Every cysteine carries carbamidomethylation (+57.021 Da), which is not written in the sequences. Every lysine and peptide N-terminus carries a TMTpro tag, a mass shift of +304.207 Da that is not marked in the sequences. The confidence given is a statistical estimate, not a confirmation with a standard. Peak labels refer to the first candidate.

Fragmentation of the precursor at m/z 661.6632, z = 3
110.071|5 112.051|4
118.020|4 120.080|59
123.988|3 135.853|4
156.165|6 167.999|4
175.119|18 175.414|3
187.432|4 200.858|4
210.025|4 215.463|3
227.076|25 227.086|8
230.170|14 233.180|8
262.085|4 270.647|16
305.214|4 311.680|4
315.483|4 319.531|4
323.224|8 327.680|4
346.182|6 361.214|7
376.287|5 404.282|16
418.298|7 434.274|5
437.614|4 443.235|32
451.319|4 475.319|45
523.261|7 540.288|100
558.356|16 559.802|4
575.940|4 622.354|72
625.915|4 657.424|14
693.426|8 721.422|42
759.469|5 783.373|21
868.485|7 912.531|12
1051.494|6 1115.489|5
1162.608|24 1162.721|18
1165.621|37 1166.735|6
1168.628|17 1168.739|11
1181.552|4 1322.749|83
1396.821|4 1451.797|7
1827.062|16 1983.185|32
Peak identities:
175.119 y1
346.182 y3
443.235 y4
540.288 y5
270.647 y5²⁺
783.373 y7
1115.489 y10
404.282 b1
475.319 b2
622.354 b3
721.422 b4
868.485 b5
523.261 y5-NH3
1051.494 y10-CH4SO
558.356 b3-CH4SO
657.424 b4-CH4SO
376.287 a1
693.426 a4
262.085 int(M(+15.99)N)
120.080 F immonium
305.214 intact tag
Top candidate: VAM(+15.99)VFGQM(+15.99)NEPPGNR, probability 0.99
PTMs: oxidation on M3 and oxidation on M8 | Calculated mass: 1981.9675 Da | Share of listed intensity explained: 53% | Order not shown by the fragments: G6-M8, N9-E10, G13-N14

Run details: The proteins had been digested by trypsin. The instrument in this experiment was Orbitrap Exploris 480. Multiply charged fragments may be listed at their singly charged m/z, since the data were charge-deconvoluted.